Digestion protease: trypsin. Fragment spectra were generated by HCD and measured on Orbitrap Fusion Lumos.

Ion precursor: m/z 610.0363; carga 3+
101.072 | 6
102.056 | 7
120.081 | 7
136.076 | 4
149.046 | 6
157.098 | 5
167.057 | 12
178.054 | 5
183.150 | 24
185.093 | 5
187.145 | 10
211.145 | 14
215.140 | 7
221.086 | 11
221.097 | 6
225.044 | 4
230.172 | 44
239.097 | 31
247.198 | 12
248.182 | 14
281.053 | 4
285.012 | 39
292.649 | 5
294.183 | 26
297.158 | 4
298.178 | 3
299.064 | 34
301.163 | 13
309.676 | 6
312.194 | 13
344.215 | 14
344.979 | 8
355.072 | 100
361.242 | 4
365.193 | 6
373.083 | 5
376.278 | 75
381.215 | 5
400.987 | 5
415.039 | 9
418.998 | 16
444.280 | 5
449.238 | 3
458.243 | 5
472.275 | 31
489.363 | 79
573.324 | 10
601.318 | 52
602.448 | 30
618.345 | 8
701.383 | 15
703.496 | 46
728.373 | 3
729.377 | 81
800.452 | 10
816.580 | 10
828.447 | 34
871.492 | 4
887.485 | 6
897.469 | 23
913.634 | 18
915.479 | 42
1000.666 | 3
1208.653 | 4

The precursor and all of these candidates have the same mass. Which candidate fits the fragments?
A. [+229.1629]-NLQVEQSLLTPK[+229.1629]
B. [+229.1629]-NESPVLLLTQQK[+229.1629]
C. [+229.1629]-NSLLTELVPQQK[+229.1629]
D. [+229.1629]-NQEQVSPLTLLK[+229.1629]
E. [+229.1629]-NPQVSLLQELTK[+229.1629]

[+229.1629]-NQEQVSPLTLLK[+229.1629], choice D. Matched fragment ions of the b and y series: 2 for A, 2 for B, 2 for C, 13 for D and 2 for E.

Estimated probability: 99%
Peak labels: y1 = 376.278, y2 = 489.363, y3 = 602.448, y4 = 703.496, y5 = 816.580, y6 = 913.634, y7 = 1000.666, b1 = 344.215, b2 = 472.275, b3 = 601.318, b4 = 729.377, b5 = 828.447, b6 = 915.479, b6-H2O = 897.469, b9-H2O = 1208.653, a2 = 444.280, a3 = 573.324, a4 = 701.383, a5 = 800.452, a6 = 887.485, internal SP-CO = 157.098, internal PL-CO = 183.150, internal SP = 185.093, internal LT-CO = 187.145, internal PL = 211.145, internal LT = 215.140, internal PLT-H2O = 294.183, internal SPL = 298.178, internal PLT = 312.194, imm. Q = 101.072, imm. E = 102.056, cleaved tag = 230.172